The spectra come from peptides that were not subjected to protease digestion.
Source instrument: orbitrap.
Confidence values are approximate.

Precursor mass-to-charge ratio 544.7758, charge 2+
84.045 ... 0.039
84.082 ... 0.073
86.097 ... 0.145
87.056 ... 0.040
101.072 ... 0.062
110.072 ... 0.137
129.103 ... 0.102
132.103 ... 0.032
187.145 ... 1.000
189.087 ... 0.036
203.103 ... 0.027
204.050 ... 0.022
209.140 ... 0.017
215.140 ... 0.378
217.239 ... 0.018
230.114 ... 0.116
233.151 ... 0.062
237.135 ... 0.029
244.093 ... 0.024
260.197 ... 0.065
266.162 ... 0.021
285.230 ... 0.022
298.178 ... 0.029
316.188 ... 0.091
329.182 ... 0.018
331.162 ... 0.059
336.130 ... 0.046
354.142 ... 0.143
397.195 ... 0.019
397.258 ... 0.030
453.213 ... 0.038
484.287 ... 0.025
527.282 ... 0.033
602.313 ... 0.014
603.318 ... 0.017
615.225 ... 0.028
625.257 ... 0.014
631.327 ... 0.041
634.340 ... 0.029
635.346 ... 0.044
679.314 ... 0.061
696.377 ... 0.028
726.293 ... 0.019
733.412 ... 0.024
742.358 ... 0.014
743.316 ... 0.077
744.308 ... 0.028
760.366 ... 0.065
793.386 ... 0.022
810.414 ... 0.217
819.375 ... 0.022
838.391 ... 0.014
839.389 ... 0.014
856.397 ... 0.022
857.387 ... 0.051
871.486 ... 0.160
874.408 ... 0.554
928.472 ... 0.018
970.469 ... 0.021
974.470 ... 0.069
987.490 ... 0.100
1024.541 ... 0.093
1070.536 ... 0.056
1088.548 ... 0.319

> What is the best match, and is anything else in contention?
TLNEM[Oxidation]SHKL (firm)

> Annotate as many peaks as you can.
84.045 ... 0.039 E-H2O immonium
84.082 ... 0.073 K-NH3 immonium
86.097 ... 0.145 L/I immonium
87.056 ... 0.040 N immonium
101.072 ... 0.062 ?
110.072 ... 0.137 H immonium
129.103 ... 0.102 ?
132.103 ... 0.032 y1
187.145 ... 1.000 a2
189.087 ... 0.036 ?
203.103 ... 0.027 ?
204.050 ... 0.022 ?
209.140 ... 0.017 ?
215.140 ... 0.378 b2
217.239 ... 0.018 ?
230.114 ... 0.116 ?
233.151 ... 0.062 ?
237.135 ... 0.029 ?
244.093 ... 0.024 int. NE
260.197 ... 0.065 y2
266.162 ... 0.021 int. HK
285.230 ... 0.022 ?
298.178 ... 0.029 ?
316.188 ... 0.091 ?
329.182 ... 0.018 b3
331.162 ... 0.059 ?
336.130 ... 0.046 ?
354.142 ... 0.143 ?
397.195 ... 0.019 ?
397.258 ... 0.030 y3
453.213 ... 0.038 ?
484.287 ... 0.025 y4
527.282 ... 0.033 ?
602.313 ... 0.014 ?
603.318 ... 0.017 ?
615.225 ... 0.028 ?
625.257 ... 0.014 ?
631.327 ... 0.041 y5
634.340 ... 0.029 ?
635.346 ... 0.044 ?
679.314 ... 0.061 ?
696.377 ... 0.028 ?
726.293 ... 0.019 ?
733.412 ... 0.024 ?
742.358 ... 0.014 y6-H2O
743.316 ... 0.077 ?
744.308 ... 0.028 ?
760.366 ... 0.065 y6
793.386 ... 0.022 ?
810.414 ... 0.217 y7-CH4SO
819.375 ... 0.022 ?
838.391 ... 0.014 ?
839.389 ... 0.014 ?
856.397 ... 0.022 y7-H2O
857.387 ... 0.051 y7-NH3
871.486 ... 0.160 ?
874.408 ... 0.554 y7
928.472 ... 0.018 ?
970.469 ... 0.021 y8-NH3
974.470 ... 0.069 ?
987.490 ... 0.100 y8
1024.541 ... 0.093 ?
1070.536 ... 0.056 ?
1088.548 ... 0.319 prec

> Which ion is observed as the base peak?
That peak, m/z 187.145, is a2: the first 2 residues (TL), charge 1+, minus CO.

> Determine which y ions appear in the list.
y1, y2, y3, y4, y5, y6, y7 and y8.

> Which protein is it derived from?
Magnesium transporter NIPA2 (NIPA2, Q8N8Q9), residues 138 to 146.

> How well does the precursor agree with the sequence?
Calc. m/z 544.7739, error +3.5 ppm.